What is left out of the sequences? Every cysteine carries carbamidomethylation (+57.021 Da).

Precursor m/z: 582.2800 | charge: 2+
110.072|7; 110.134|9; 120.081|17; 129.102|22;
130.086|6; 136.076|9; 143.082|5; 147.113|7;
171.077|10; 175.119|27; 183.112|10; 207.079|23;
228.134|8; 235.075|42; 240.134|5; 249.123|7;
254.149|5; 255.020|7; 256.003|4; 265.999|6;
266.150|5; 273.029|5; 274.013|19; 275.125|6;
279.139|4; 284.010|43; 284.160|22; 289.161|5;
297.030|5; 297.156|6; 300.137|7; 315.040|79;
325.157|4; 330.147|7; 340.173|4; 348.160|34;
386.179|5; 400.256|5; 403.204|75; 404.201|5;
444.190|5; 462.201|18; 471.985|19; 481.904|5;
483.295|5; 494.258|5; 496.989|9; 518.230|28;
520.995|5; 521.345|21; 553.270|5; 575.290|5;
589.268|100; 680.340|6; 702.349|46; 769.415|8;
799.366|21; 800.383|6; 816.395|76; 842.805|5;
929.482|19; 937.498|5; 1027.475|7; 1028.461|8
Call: M[Oxidation]SLNIADNNR (confidence 0.90)
Mods: oxidation on M1 | Formula: C45H78N16O18S | Calculated monoisotopic mass: 1162.5401 Da | Share of listed intensity explained: 56% | Bonds covered: 8 of 9 | From protein: E3 ubiquitin-protein ligase AMFR (AMFR, Q9UKV5) | Position in protein: 380-389 | Observed mass: 1162.545 Da | Residues the ladder does not order: M1-S2
Matched peaks: y_1 +R = 175.119 | y_2 +N = 289.161 | y_3 +N = 403.204 | y_4 +D = 518.230 | y_5 +A = 589.268 | y_6 +I = 702.349 | y_7 +N = 816.395 | y_8 +L = 929.482 | b_2 +M[Oxidation]S = 235.075 | b_3 +L = 348.160 | b_4 +N = 462.201 | b_5 +I = 575.290 | y_3-NH3 = 386.179 | y_7-NH3 = 799.366 | b_2-CH4SO = 171.077 | b_3-CH4SO = 284.160 | b_3-H2O = 330.147 | b_4-H2O = 444.190 | a_2 = 207.079 | internal-LN = 228.134

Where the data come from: The sample was taken from Homo sapiens. The enzyme used for digestion was trypsin. How were the ions fragmented? By HCD.